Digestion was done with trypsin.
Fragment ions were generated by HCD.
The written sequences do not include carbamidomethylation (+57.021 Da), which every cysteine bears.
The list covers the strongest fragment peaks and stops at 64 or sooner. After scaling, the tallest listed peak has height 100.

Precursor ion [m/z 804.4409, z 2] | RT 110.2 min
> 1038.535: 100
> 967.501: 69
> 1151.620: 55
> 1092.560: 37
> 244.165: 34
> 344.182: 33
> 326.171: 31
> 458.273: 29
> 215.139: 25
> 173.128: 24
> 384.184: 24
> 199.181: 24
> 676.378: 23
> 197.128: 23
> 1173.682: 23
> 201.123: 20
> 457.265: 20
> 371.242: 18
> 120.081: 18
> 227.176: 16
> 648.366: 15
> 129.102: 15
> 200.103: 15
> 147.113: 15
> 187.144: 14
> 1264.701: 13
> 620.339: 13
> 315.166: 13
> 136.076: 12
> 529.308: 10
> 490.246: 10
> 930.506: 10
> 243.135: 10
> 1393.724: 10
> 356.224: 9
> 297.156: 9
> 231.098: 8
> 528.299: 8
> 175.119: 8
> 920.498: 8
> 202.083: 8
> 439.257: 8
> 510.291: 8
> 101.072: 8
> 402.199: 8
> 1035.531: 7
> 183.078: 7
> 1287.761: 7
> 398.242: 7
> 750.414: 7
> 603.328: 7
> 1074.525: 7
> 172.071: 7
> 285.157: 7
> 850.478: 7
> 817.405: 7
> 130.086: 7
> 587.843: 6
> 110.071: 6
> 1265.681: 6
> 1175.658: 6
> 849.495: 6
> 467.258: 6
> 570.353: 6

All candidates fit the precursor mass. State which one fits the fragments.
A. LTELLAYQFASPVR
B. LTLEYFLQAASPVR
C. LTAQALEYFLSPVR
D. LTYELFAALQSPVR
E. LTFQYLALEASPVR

Result: A, LTELLAYQFASPVR. Matched b and y ions stand at 13 for A, 9 for B, 5 for C, 6 for D and 6 for E.

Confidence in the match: high, 99%
Explained peaks: y1 = 175.12, y3 = 371.24, y4 = 458.27, y5 = 529.31, y6 = 676.38, y8 = 967.50, y9 = 1038.54, y10 = 1151.62, y11 = 1264.70, b2 = 215.14, b3 = 344.18, b4 = 457.27, b5 = 570.35, b2-H2O = 197.13, b3-H2O = 326.17, b4-H2O = 439.26, a2 = 187.14, internal-LL-CO = 199.18, internal-LL = 227.18, internal-TE = 231.10, internal-EL = 243.14, imm Q = 101.07, imm F = 120.08, imm Y = 136.08